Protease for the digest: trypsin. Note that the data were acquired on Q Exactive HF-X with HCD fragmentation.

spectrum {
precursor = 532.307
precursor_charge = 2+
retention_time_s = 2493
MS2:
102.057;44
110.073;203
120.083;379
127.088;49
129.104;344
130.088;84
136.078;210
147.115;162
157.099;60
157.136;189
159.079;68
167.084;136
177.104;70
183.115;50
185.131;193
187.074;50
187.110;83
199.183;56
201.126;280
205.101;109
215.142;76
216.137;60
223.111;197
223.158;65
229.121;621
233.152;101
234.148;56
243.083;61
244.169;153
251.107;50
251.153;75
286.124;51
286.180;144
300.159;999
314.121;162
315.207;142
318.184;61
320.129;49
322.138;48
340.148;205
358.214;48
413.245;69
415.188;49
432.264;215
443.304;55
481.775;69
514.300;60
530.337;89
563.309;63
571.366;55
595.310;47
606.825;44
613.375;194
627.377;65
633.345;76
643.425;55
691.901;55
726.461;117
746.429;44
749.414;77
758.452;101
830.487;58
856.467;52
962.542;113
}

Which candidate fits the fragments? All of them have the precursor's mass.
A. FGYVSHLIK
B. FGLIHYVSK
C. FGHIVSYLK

B: FGLIHYVSK. Number of matched b and y ions: 2 for A, 6 for B and 2 for C.

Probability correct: 99%
Fragment ions: imm. H (110.073); imm. F (120.083); y1-H2O (129.104); y1-NH3 (130.088); imm. Y (136.078); y1 (147.115); a2 (177.104); b2 (205.101); y2-H2O (216.137); y2 (234.148); y3-H2O (315.207); b3 (318.184); y5 (633.345); y6 (746.429)
Likely also present: IDALDVDEAQDRVIAGPAKK/4 at m/z 531.80, with b2 (229.121); b3 (300.159); b4 (413.245); y4 (443.304); y6 (571.366)